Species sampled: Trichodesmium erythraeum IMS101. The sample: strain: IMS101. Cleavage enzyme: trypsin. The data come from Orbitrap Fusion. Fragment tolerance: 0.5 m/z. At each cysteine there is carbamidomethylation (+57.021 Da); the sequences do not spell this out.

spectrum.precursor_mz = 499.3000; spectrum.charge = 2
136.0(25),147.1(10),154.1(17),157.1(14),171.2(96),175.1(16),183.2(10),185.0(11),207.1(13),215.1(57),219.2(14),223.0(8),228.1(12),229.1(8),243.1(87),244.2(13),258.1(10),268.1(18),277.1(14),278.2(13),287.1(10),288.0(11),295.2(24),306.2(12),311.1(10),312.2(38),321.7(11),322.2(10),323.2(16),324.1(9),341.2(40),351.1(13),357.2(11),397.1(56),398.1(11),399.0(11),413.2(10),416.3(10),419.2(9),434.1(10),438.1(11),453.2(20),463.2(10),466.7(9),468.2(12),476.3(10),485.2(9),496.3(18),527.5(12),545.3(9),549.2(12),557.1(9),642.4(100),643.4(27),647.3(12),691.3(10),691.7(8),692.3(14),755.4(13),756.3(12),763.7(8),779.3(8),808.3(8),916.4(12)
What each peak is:
- 147.1: y1
- 215.1: a2
- 228.1: y2-H2O
- 243.1: b2
- 321.7: y6^2+
- 357.2: y3-H2O
- 453.2: b4
- 545.3: y5
- 642.4: y6
- 643.4: y6 iso1
- 755.4: y7
Matches:
- LEIPGLEVK [0.99]
Formula: C46H80N10O14
Bond coverage: 4 of 8
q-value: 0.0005
Measured neutral mass: 996.585 Da
Residues whose order the peaks leave open: L1-E2, G5-V8